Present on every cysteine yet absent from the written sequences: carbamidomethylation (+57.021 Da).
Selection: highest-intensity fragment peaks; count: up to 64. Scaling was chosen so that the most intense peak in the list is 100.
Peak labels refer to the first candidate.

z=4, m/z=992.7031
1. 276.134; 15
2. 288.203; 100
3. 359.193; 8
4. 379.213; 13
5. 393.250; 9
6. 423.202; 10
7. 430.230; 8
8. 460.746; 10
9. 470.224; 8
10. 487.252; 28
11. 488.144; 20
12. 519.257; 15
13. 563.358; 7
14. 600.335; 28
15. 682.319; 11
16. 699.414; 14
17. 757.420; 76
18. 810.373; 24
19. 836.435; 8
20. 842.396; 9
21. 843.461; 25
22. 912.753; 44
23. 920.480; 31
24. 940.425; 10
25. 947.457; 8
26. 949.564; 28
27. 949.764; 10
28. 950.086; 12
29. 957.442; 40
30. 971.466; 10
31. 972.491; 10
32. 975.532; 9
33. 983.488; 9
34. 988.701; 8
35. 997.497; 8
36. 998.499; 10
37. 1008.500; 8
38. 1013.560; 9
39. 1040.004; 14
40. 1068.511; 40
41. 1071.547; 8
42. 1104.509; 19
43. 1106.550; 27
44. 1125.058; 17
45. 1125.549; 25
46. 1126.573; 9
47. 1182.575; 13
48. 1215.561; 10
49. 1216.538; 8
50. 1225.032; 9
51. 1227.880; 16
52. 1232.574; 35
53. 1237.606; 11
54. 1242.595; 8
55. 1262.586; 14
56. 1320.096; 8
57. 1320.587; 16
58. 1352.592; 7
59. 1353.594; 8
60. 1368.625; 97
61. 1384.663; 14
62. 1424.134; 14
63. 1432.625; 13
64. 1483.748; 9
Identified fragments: 288.20 = y2, 757.42 = y6, 379.21 = y6²⁺, 920.48 = y7, 460.75 = y7²⁺, 1106.55 = y8, 1237.61 = y9, 1384.66 = y10, 1483.75 = y11, 947.46 = y14²⁺, 1040.00 = y17²⁺, 1068.51 = y18²⁺, 1125.06 = y19²⁺, 1182.58 = y20²⁺, 1262.59 = y21²⁺, 1320.10 = y22²⁺, 1368.63 = y23²⁺, 912.75 = y23³⁺, 1432.63 = y24²⁺, 519.26 = b4, 682.32 = b5, 810.37 = b6, 957.44 = b7, 1104.51 = b8, 1232.57 = b9, 1424.13 = y24-NH3²⁺, 940.43 = b7-NH3, 470.22 = b7-H2O²⁺, 1215.56 = b9-NH3, 276.13 = internal QF, 423.20 = internal QFF, 488.14 = internal PDCD, 1320.59 = y22²⁺+i
Ranked matches:
  NFKEYQFFQPDCDLGGGAHCIVFMWYPEKDLR (99%)
Elemental formula: C182H255N45O50S3
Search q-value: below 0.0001
Source protein: TCTP domain-containing protein (NEMVEDRAFT_v1g132059, A7SUA9)
Taxon: Nematostella vectensis
Precursor neutral mass: 3966.783 Da

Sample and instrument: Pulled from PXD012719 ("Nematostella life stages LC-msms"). The biological source of the sample is Nematostella vectensis. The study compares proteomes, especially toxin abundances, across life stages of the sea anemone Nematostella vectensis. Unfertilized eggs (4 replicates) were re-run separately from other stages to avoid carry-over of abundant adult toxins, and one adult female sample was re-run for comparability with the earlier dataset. The digest was prepared with trypsin. Spectra from Q Exactive, fragmentation method HCD.